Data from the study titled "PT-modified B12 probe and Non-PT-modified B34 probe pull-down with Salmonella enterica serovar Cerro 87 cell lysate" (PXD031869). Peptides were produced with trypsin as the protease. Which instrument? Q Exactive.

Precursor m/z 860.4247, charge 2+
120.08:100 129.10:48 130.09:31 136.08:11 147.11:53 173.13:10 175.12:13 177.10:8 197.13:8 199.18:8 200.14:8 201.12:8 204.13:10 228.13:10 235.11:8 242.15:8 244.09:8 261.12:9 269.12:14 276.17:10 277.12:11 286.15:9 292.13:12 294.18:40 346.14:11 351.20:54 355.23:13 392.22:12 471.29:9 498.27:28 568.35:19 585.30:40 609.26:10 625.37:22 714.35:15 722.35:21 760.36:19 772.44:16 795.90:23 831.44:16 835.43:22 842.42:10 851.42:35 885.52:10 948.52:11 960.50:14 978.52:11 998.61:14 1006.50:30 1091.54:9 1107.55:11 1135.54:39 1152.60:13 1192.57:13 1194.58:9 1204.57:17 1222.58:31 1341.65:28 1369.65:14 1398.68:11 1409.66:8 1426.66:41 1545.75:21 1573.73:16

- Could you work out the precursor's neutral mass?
  1718.835 Da. Working: subtract the proton mass 1.00728 from the m/z, then multiply by 2.

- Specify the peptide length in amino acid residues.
  14 amino acid residues.

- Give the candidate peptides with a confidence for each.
  1) ERELTMVFESFGFK (prob. 99%)

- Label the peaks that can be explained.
  147.11 [y1+], 294.18 [y2+], 351.20 [y3+], 498.27 [y4+], 585.30 [y5+], 714.35 [y6+], 1192.57 [y10+], 795.90 [y13++], 286.15 [b2+], 760.36 [b6+], 1006.50 [b8+], 1135.54 [b9+], 1222.58 [b10+], 1369.65 [b11+], 1426.66 [b12+], 1573.73 [b13+], 129.10 [y1-H2O+], 130.09 [y1-NH3+], 276.17 [y2-H2O+], 269.12 [b2-NH3+], 1204.57 [b10-H2O+], 1107.55 [a9+], 1194.58 [a10+], 1341.65 [a11+], 1398.68 [a12+], 1545.75 [a13+], 851.42 [precursor-H2O++], 235.11 [int(SF)], 277.12 [int(FE)], 292.13 [int(SFG)], 120.08 [Imm-F]

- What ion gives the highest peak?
  mz=120.08; ion=Imm-F; description=the immonium ion of phenylalanine

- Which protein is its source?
  RNase adapter protein RapZ (rapZ, Q8ZLR8, Salmonella typhimurium), residues 157 to 170 (other genes whose proteins hold it: 4).